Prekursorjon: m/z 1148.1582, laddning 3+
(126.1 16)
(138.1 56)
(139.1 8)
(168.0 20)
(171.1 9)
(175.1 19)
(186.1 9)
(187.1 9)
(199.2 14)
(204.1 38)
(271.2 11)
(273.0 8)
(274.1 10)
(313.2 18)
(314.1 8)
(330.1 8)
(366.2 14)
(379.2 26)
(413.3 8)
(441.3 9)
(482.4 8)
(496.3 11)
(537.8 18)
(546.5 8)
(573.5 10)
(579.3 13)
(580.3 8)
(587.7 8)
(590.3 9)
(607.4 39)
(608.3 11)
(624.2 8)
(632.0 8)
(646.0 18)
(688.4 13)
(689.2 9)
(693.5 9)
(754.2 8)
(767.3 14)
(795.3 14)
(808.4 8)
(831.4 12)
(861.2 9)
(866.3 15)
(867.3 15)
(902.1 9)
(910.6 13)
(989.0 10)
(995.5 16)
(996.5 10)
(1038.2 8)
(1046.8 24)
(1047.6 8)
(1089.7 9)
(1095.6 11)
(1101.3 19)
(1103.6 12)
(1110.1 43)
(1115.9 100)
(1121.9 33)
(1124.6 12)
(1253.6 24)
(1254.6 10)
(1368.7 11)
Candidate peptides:
- RRPGAS[Phospho]PTGETPTIEEGEEDEEEASEAEGFR: 0.80
- RRPGASPTGET[Phospho]PTIEEGEEDEEEASEAEGFR: 0.10
- RRPGASPT[Phospho]GETPTIEEGEEDEEEASEAEGFR: 0.05
Source protein: Anion exchange protein 2 (Slc4a2, P13808)
Position in protein: 107-137
Neutral mass: 3441.453 Da
Annotation (best match):
y1	175.1
b2	313.2
y3	379.2
b10-H3PO4++	496.3
y5	579.3
b6-H3PO4	607.4
b6-H3PO4 iso1	608.3
b13-H3PO4++	646.0
y7	795.3
b16-H3PO4++	831.4
y8	866.3
b19-H3PO4++	989.0
y9	995.5
y9 iso1	996.5
b19++	1038.2
b20-H3PO4++	1046.8
b20++	1095.6
parent-H3PO4+++	1115.9
y10	1124.6
y11	1253.6
y11 iso1	1254.6

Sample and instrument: The sample derives from Mus musculus. Data acquired on Orbitrap Fusion Lumos. Low-resolution MS/MS; allow 0.5 m/z on fragment masses.